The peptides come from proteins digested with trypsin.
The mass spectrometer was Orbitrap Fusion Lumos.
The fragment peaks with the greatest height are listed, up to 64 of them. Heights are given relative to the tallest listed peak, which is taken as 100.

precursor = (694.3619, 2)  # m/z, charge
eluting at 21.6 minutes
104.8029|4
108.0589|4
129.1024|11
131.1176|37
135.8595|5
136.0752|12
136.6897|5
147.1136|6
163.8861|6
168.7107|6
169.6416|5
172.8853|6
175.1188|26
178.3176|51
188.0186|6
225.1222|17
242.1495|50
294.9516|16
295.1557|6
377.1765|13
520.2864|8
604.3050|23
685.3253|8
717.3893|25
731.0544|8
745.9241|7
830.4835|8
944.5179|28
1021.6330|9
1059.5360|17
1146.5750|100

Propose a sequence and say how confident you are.
LQSDGGILNLSDR (prob. 99%)

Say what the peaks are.
175.12 is y_1, 377.18 is y_3, 604.31 is y_5, 717.39 is y_6, 944.52 is y_9, 1059.54 is y_10, 1146.58 is y_11, 242.15 is b_2, 225.12 is b_2-NH3